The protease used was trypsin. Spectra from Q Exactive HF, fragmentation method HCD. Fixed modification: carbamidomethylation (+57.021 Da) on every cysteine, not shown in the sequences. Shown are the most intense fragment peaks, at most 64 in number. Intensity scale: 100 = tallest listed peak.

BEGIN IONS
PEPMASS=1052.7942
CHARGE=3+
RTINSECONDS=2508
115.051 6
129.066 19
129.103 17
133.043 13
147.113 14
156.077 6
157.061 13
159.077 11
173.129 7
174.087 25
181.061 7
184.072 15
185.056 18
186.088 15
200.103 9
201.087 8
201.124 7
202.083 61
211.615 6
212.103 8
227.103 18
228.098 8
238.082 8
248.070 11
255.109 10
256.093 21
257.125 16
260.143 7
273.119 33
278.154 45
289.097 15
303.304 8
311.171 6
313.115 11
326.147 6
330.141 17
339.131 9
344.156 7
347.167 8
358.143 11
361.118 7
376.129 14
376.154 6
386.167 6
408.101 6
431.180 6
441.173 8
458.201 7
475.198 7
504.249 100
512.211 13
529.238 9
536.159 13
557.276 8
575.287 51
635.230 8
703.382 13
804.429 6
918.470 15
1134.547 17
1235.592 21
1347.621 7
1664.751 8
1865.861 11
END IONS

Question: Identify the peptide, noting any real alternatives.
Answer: NSAGQAECSCQVTVDDAQTSENTKAPEMK - 99%

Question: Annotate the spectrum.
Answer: 129.066 internal-AG | 129.103 y1-H2O | 133.043 immonium C(cam) | 147.113 y1 | 159.077 internal-SA | 173.129 internal-VT-CO | 174.087 a2 | 184.072 b2-H2O | 185.056 b2-NH3 | 186.088 internal-GQ | 200.103 internal-QA | 201.087 internal-AE | 201.124 internal-VT | 202.083 b2 | 227.103 internal-PE | 248.070 internal-CS | 255.109 b3-H2O | 256.093 b3-NH3 | 257.125 internal-AGQ | 260.143 y2-H2O | 273.119 b3 | 278.154 y2 | 289.097 internal-CQ | 313.115 b4-NH3 | 330.141 b4 | 344.156 internal-SAGQ | 358.143 internal-PEM | 361.118 internal-AEC | 376.129 internal-SCQ | 386.167 internal-GQAE | 408.101 internal-CSC | 431.180 internal-TVDD | 441.173 b5-NH3 | 458.201 b5 | 475.198 internal-SCQV | 504.249 y4 | 512.211 b6-NH3 | 529.238 b6 | 536.159 internal-CSCQ | 557.276 y5-H2O | 575.287 y5 | 703.382 y6 | 804.429 y7 | 918.470 y8 | 1134.547 y10 | 1235.592 y11 | 1664.751 y15

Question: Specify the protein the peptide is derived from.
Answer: Myosin light chain kinase, smooth muscle (Mylk, Q6PDN3), residues 1196 to 1224.

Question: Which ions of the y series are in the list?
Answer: y1, y2, y4, y5, y6, y7, y8, y10, y11 and y15.

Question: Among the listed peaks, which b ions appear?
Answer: b2, b3, b4, b5 and b6.

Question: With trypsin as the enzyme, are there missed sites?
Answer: n = 1; after K24.